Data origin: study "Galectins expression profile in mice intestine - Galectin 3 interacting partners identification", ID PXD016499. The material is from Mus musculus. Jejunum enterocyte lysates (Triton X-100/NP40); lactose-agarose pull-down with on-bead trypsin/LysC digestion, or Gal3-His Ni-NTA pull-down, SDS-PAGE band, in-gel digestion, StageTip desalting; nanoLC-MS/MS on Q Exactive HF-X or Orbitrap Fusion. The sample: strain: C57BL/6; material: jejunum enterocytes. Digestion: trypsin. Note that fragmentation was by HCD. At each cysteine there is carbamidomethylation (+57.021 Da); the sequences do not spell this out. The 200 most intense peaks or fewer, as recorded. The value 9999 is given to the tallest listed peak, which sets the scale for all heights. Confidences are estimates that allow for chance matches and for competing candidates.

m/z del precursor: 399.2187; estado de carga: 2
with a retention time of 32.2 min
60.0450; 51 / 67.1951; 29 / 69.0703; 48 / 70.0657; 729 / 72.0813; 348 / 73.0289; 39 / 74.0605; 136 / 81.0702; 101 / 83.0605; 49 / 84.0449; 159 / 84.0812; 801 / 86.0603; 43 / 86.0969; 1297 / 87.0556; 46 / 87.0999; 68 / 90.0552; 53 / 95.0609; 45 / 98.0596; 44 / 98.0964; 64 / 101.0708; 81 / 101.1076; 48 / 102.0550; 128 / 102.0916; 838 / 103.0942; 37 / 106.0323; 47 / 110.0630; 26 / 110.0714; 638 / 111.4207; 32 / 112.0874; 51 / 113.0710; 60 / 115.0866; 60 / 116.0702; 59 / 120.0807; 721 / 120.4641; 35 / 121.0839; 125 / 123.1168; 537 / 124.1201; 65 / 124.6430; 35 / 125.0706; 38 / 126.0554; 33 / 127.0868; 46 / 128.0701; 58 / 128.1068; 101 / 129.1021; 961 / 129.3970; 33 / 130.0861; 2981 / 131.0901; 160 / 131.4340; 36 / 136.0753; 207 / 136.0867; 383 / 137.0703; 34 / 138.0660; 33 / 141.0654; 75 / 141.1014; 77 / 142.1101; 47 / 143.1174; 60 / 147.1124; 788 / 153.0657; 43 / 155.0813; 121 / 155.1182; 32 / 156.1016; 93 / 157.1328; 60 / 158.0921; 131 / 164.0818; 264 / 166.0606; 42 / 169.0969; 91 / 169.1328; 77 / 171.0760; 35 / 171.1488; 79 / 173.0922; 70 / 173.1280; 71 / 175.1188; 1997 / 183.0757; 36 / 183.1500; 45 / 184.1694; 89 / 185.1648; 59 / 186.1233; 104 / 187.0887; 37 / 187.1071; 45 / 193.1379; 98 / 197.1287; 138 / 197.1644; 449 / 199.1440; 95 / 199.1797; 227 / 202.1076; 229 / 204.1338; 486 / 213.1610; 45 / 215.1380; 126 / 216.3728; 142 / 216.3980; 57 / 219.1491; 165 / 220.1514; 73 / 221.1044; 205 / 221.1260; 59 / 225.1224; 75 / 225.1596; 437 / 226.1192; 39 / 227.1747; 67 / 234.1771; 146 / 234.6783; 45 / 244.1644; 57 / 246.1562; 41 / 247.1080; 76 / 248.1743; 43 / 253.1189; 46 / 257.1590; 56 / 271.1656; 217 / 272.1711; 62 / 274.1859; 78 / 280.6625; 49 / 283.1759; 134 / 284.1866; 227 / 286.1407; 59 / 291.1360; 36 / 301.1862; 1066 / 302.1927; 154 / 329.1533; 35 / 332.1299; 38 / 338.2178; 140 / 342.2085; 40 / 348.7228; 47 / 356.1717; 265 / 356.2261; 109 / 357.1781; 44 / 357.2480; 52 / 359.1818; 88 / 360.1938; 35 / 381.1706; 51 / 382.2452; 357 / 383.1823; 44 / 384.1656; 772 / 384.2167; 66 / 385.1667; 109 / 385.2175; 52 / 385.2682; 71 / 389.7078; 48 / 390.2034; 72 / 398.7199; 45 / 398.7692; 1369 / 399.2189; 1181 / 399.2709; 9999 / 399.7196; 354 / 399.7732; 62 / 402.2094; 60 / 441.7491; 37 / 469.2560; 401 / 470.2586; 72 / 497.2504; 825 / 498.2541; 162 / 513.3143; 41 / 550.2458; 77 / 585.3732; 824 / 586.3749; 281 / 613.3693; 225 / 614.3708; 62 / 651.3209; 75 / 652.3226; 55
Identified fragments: y1 (147.1124); y2 (204.1338); y3 (301.1862); b1 (164.0818); b2 (221.1044); b3 (384.1656); b4 (497.2504); b6 (651.3209); y1-H2O (129.1021); y1-NH3 (130.0861); y2-H2O (186.1233); y2-NH3 (187.1071); y3-H2O (283.1759); a1 (136.0867); a3 (356.1717); a4 (469.2560); p++ (399.2189); internal PG-CO (127.0868); internal PG (155.0813); Imm-P (70.0657); Imm-K-NH3 (84.0812); Imm-L/I (86.0969); Imm-K (101.1076); Imm-H (110.0714); Imm-Y (136.0753); Imm-L/I 13C (87.0999); y1-NH3 13C (131.0901); y3 13C (302.1927); a3 13C (357.1781); b3 13C (385.1667); p++ 13C (399.7196); a4 13C (470.2586); b4 13C (498.2541); b6 13C (652.3226)
Likeliest peptide: [+26.0157]-HGYIPGK - 0.85
Modified residues: an acetaldehyde adduct on the N-terminus; Protein's organism: Mus musculus; Precursor neutral mass: 796.423 Da